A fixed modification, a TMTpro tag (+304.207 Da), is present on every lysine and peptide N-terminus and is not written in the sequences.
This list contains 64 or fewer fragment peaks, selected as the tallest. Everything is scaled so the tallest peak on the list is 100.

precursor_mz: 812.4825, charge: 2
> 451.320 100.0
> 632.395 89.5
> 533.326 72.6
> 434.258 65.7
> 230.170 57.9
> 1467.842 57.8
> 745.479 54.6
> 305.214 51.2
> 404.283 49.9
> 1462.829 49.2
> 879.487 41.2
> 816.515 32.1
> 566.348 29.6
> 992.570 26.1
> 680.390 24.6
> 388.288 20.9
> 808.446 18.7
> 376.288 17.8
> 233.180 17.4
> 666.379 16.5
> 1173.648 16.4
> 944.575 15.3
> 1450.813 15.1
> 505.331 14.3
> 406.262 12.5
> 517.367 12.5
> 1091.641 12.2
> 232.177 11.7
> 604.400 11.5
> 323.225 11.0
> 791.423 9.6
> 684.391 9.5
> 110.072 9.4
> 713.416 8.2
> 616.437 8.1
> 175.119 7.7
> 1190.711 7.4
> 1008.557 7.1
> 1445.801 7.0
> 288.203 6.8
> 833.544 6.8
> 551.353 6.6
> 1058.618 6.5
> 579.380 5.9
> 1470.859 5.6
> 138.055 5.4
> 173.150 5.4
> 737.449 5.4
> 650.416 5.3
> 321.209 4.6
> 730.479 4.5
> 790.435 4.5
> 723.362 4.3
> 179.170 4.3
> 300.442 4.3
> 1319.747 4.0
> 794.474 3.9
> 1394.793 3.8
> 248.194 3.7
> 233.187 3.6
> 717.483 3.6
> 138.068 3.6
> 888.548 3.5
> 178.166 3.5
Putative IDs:
1. EVVIAQNDK 0.99
Chemical formula: C59[13C]14H124N14[15N]4O22
Theoretical neutral mass: 1622.9489 Da
Backbone bonds with an ion: 8 of 8
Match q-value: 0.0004
Species: Homo sapiens
Stretches of unproven order: none
Interpreted peaks:
y1 +K	451.32
y2 +D	566.35
y3 +N	680.39
y4 +Q	808.45
y5 +A	879.49
y6 +I	992.57
y7 +V	1091.64
y8 +V	1190.71
b1 +E	434.26
b2 +V	533.33
b3 +V	632.40
b4 +I	745.48
b5 +A	816.52
b6 +Q	944.58
b7 +N	1058.62
b8 +D	1173.65
y4-H2O	790.44
y4-NH3	791.42
a1	406.26
a2	505.33
a3	604.40
a4	717.48
intact tag	305.21

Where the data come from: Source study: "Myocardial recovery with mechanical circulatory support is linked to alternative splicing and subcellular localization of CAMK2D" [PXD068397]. The sample was obtained from Homo sapiens. Proteins were subjected to digestion with trypsin. Mass spectrometer used: Q Exactive HF-X. Charge deconvolution was applied to those fragments whose charge was readable.